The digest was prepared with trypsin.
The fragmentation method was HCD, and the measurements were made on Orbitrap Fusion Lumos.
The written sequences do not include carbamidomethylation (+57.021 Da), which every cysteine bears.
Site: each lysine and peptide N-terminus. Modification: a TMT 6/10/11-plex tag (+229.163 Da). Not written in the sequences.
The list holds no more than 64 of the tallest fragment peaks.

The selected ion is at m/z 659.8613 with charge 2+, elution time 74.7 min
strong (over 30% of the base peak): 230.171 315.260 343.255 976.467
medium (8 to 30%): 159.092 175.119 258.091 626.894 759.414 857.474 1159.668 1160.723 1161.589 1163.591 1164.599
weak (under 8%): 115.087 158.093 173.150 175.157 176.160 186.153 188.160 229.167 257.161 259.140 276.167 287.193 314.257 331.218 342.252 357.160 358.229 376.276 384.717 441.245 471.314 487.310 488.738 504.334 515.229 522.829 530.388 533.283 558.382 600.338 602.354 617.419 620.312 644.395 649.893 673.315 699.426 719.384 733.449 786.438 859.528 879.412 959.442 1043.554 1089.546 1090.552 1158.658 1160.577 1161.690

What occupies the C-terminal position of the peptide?
R (arginine).

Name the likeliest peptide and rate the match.
IPCVSAWTR [very high, 99%]

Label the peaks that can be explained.
- 175.119: y1
- 276.167: y2
- 533.283: y4
- 620.312: y5
- 719.384: y6
- 879.412: y7
- 976.467: y8
- 488.738: y8²⁺
- 343.255: b1
- 600.338: b3
- 786.438: b5
- 857.474: b6
- 1043.554: b7
- 158.093: y1-NH3
- 259.140: y2-NH3
- 959.442: y8-NH3
- 315.260: a1
- 258.091: internal-PC
- 357.160: internal-PCV
- 515.229: internal-PCVSA
- 159.092: immonium W
- 230.171: whole tag
Probably co-isolated: GALIDIGAK (2+, m/z 658.42): b2 358.229, y1 376.276, b3 471.314, y3 504.334, y4 617.419, b5 699.426